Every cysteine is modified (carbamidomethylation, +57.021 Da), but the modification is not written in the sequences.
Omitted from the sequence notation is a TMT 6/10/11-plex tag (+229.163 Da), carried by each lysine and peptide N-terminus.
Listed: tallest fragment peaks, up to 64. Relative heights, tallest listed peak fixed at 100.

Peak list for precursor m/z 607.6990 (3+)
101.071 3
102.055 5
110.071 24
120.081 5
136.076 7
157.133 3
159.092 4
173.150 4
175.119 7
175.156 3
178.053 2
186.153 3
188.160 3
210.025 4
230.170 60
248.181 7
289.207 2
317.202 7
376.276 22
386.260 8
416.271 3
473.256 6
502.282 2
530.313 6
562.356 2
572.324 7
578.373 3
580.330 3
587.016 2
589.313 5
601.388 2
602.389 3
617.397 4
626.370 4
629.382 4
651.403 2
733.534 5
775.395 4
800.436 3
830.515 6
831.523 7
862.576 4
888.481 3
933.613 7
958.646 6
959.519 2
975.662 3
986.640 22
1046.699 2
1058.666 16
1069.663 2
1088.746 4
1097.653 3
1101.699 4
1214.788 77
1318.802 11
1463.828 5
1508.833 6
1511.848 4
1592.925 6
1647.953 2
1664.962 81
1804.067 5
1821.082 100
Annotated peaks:
y1+ +K 376.276
y2+ +K 733.534
y3+ +E 862.576
y4+ +A 933.613
y5+ +L 1046.699
b1+ +S 317.202
b3+ +AN 502.282
b4+ +S 589.313
b5+ +W 775.395
b6+ +L 888.481
b7+ +A 959.519
y7-H2O++ 651.403
a1+ 289.207
precursor+ 1821.082
imm(E) 102.055
imm(W) 159.092
tag ion 230.170
What it could be:
#1 SANSWLAEKK [confident]
Precursor error: -0.7 ppm | Explained intensity: 37% | Bond coverage: 8 of 9 | Source protein: Uncharacterized protein KIAA0513 (KIAA0513, O60268) | Residues: 215-224 | Species: Homo sapiens | Neutral mass: 1820.075 Da | Order not shown by the fragments: A2-N3

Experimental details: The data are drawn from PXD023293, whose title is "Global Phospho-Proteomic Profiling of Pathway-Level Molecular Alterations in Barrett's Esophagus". Source organism: Homo sapiens. Conditions of this sample: material: esophageal biopsy; multiplexed: Barrett's esophagus, paired adjacent normal and non-Barrett's control biopsies. Digestion was done with trypsin. Mass spectrometer used: Q Exactive HF-X. Charge deconvolution was applied to those fragments whose charge was readable.